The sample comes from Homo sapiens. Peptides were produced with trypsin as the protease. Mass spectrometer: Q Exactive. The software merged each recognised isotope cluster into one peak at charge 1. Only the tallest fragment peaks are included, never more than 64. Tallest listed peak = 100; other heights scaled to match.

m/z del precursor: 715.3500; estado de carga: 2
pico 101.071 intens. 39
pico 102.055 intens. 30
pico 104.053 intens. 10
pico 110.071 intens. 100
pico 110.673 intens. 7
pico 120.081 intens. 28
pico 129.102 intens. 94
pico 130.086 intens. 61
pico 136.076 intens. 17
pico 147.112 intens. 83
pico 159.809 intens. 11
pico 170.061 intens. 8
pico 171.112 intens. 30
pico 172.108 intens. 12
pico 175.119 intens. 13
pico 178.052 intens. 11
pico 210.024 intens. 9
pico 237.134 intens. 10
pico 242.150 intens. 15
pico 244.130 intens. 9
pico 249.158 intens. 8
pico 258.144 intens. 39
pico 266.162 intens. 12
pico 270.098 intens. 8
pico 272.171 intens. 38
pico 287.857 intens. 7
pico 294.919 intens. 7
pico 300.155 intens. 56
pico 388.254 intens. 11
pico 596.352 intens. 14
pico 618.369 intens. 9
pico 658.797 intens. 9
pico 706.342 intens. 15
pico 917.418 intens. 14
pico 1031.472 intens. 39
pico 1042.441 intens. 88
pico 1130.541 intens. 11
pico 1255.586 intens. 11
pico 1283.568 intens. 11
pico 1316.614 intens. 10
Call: LGEVNTYAGDLQK and a sodium ion in place of a proton (+21.982 Da), position not fixed by the fragments
Estimated probability: 90%
Protein: Apolipoprotein A-IV (APOA4, P06727) | Residues: 66-78 | Measured neutral mass: 1428.685 Da
Identified fragments: 147.112 [y1], 388.254 [y3], 1031.472 [y9], 1130.541 [y10], 1316.614 [y12], 171.112 [b2], 300.155 [b3], 1042.441 [b10], 129.102 [y1-H2O], 130.086 [y1-NH3], 258.144 [y2-NH3], 706.342 [precursor-H2O++], 242.150 [internal LQ], 101.071 [imm(Q)], 102.055 [imm(E)], 136.076 [imm(Y)]